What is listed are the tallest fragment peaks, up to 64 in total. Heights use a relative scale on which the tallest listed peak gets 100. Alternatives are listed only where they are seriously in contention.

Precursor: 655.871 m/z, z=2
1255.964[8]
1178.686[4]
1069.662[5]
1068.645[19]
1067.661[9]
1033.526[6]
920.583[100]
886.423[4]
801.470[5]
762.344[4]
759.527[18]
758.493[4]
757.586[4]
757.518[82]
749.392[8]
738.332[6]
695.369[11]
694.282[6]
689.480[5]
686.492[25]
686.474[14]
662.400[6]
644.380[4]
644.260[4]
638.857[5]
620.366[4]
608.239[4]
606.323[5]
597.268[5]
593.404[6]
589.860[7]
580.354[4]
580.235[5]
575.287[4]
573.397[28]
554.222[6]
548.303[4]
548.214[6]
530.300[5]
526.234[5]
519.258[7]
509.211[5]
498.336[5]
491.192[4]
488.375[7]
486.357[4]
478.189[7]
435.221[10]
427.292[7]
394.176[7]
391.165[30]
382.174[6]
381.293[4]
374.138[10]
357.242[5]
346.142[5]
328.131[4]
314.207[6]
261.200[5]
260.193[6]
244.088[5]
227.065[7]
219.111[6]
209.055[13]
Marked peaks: 260.193: y2 | 486.357: y4 | 573.397: y5 | 686.474: y6 | 757.518: y7 | 920.583: y8 | 1067.661: y9 | 391.165: b3 | 554.222: b4 | 738.332: b6 | 1178.686: y10-NH3 | 227.065: b2-NH3 | 374.138: b3-NH3 | 608.239: b5-NH3 | 1033.526: b9-H2O | 314.207: int LSL | 382.174: int FYA | 427.292: int LSLI | 435.221: int YALS
Leading candidate: DQFYALSLILK
Confidence: 99%
Not ruled out: -
Formula: C63H99N13O17 | Monoisotopic mass: 1309.7282 Da | Matched intensity: 54% | Bond coverage: 7 of 10 | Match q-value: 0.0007 | From protein: Susd and RagB outer membrane lipoprotein (SAMN05444388_10227, A0A1M5IBB6) | Species: Flavobacterium johnsoniae | Cleavage: one end was not made by the enzyme | Residues the ladder does not order: D1-Q2, L10-K11

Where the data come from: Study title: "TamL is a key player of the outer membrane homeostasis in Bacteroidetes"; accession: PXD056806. Organism(s): Flavobacterium johnsoniae. Conditions of this sample: medium: CYE medium. Peptides were generated by digestion with trypsin. Acquisition instrument: timsTOF Pro.